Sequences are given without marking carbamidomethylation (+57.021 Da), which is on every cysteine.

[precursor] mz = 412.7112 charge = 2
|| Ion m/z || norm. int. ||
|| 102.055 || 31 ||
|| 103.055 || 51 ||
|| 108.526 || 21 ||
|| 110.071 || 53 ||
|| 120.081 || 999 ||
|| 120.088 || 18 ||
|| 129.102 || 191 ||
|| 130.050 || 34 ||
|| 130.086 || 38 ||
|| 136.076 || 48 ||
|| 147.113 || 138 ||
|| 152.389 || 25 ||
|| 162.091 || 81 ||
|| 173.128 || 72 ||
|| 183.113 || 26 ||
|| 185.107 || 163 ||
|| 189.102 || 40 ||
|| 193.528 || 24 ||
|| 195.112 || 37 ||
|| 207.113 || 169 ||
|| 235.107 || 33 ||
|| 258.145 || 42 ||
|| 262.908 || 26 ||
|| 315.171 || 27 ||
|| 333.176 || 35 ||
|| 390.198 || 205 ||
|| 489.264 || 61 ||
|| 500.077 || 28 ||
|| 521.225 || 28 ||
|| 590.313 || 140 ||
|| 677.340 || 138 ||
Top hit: FSTVGGEK
How sure: 0.99
Mods: none; Theoretical neutral mass: 823.4076 Da
Peak annotations:
102.055	immonium E
120.081	immonium F
129.102	y1-H2O
130.086	y1-NH3
147.113	y1
207.113	a2
235.107	b2
258.145	y2-H2O
333.176	y3
390.198	y4
489.264	y5
590.313	y6
677.340	y7

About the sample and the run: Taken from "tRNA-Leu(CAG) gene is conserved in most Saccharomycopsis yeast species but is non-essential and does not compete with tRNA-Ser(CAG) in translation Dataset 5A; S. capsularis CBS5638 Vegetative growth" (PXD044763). Derived from Saccharomycopsis capsularis. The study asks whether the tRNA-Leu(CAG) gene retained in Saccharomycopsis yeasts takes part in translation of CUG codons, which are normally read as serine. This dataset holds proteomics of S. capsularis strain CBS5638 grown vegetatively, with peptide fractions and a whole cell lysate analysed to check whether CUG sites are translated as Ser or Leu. Sample details: strain: CBS5638; material: cells; time: 3 days (vegetative growth); medium: YPD agar. Digestion: trypsin. Instrument: Q Exactive, HCD.